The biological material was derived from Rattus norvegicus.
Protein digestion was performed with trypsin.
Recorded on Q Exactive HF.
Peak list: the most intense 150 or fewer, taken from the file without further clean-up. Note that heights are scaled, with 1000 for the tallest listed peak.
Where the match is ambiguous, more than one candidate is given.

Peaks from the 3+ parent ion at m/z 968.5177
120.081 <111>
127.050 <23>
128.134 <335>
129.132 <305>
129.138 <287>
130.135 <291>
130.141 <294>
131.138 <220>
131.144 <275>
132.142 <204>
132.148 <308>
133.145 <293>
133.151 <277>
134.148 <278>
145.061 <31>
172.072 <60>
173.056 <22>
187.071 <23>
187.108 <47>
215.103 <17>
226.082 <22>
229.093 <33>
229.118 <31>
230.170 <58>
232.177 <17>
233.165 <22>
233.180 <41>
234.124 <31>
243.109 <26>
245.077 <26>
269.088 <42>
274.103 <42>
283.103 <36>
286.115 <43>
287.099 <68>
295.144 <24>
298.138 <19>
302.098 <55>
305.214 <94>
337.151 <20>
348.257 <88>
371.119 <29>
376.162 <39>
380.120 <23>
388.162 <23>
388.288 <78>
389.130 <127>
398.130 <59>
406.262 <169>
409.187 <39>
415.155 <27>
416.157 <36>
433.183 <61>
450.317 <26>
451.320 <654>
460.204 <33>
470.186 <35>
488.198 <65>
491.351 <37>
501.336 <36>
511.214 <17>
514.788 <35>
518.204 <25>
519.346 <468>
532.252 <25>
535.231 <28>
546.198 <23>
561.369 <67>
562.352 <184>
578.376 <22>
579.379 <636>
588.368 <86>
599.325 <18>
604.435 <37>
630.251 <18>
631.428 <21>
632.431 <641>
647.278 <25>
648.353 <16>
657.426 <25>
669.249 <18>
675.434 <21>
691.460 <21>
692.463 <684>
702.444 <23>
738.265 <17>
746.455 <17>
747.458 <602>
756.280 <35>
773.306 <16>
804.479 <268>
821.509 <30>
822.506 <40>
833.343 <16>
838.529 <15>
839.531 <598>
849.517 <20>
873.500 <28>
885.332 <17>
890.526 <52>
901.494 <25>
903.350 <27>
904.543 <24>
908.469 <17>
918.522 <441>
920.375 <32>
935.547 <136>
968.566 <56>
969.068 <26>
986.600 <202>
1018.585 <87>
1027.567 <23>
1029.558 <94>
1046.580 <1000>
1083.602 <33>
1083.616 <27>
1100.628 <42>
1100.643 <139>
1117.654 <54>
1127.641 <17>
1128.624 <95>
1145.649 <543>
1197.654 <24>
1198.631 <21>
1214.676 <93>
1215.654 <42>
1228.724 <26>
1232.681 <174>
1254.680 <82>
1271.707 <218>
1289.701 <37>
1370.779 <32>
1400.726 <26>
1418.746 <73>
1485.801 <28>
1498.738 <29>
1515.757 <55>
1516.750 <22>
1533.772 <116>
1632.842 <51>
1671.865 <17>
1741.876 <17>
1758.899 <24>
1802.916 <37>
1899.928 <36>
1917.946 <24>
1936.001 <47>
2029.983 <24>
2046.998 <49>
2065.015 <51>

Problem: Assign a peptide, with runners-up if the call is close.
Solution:
  [TMTpro]-TIIDGNQVSGEDVGNNFFLQK[TMTpro] (secure)

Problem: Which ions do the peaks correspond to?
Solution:
1046.580	b_7
692.463	y_3
451.320	y_1
632.431	b_3
579.379	y_2
747.458	b_4
839.531	y_4
1145.649	b_8
519.346	b_2
918.522	b_6
128.134	reporter ion
132.148	reporter ion
129.132	reporter ion
130.141	reporter ion
133.145	reporter ion
130.135	reporter ion
129.138	reporter ion
134.148	reporter ion
133.151	reporter ion
131.144	reporter ion
804.479	b_5
131.138	reporter ion
1271.707	y_8
132.142	reporter ion
986.600	y_5
562.352	y_2-NH3
1232.681	b_9
406.262	b_1
1100.643	y_6
389.130	int(SGED)
1533.772	b_12
120.081	imm F
1128.624	b_8-NH3
305.214	tag ion
1029.558	b_7-NH3
1214.676	y_7
1018.585	a_7
1254.680	y_8-NH3
1418.746	b_11
287.099	int(DGN)
561.369	y_2-H2O
433.183	int(GNNF)
172.072	int(GN)
1515.757	b_12-H2O
302.098	int(GED)
1117.654	a_8
890.526	a_6
1632.842	b_13
2065.015	b_17
2046.998	b_17-H2O
187.108	int(VS)
286.115	int(GNN)
1215.654	b_9-NH3
274.103	int(SGE)
822.506	y_4-NH3
409.187	int(NFF)
376.162	int(NNF)
491.351	a_2
1289.701	b_10
604.435	a_3
1899.928	b_16-H2O
501.336	b_2-H2O
229.093	int(NN)
1370.779	y_9
229.118	int(ID)
145.061	int(SG)
1485.801	y_10
1083.616	y_6-NH3
415.155	int(DGNQ)
243.109	int(NQ)
245.077	int(ED)
1400.726	b_11-H2O
901.494	b_6-NH3
1758.899	y_13
295.144	int(FF)
1197.654	y_7-NH3
1917.946	b_16
187.071	int(GE)
127.050	int(SG-H2O)
1516.750	b_12-H2O isotope
173.056	int(DG)
675.434	y_3-NH3
1741.876	y_13-NH3
215.103	int(DV)
1671.865	y_12
1127.641	b_8-H2O

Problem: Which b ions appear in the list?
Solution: b1, b2, b3, b4, b5, b6, b7, b8, b9, b10, b11, b12, b13, b16 and b17.

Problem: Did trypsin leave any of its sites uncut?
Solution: None.

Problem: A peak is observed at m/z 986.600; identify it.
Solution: The ion at m/z 986.600 is y_5, corresponding to the last 5 residues (FFLQK), charge 1+.

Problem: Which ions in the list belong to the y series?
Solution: y1, y2, y3, y4, y5, y6, y7, y8, y9, y10, y12 and y13.